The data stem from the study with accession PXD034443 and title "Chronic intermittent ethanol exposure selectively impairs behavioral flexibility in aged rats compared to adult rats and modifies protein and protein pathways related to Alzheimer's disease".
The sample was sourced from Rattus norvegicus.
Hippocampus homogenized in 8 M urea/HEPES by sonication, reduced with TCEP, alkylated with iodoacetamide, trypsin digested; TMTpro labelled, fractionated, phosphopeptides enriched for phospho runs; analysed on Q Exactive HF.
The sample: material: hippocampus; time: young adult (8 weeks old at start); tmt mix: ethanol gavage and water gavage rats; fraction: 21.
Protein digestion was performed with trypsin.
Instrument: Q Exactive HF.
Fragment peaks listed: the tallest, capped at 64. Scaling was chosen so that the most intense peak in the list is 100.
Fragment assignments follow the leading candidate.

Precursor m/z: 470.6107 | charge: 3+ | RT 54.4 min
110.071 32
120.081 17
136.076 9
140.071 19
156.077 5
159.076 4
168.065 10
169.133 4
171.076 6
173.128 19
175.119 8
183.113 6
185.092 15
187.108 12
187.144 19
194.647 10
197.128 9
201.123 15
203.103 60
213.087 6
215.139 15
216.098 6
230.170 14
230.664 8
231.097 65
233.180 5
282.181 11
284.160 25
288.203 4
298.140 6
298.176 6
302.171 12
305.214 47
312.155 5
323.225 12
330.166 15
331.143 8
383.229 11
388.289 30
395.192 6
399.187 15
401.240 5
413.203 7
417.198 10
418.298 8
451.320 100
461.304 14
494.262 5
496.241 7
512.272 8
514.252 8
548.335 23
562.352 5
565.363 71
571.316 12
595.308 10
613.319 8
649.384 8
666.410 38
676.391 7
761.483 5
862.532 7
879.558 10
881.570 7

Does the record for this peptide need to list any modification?
Yes. Reportable: a TMTpro tag on K10.

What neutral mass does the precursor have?
1408.810 Da, calculated as (m/z − 1.00728) × 3.

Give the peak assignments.
451.320 y(1) +K(+304.21), 565.363 y(2) +N, 666.410 y(3) +T, 231.097 b(2) +TE, 330.166 b(3) +V, 417.198 b(4) +S, 548.335 y(2)-NH3, 649.384 y(3)-NH3, 761.483 y(4)-H2O, 862.532 y(5)-H2O, 213.087 b(2)-H2O, 312.155 b(3)-H2O, 399.187 b(4)-H2O, 512.272 b(5)-H2O, 613.319 b(6)-H2O, 203.103 a(2), 302.171 a(3), 173.128 int SL-CO, 183.113 int SL-H2O, 187.108 int VS, 187.144 int LT-CO, 197.128 int LT-H2O, 201.123 int SL, 215.139 int LT, 216.098 int TN, 401.240 int VSLT, 305.214 whole tag

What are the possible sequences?
  TEVSLTLTNK(+304.21) (0.99)

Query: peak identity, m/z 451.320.
The ion observed at m/z 451.320 is y(1). It represents the last residue (K), charge 1+.

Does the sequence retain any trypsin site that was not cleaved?
None.

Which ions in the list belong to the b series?
b2, b3 and b4.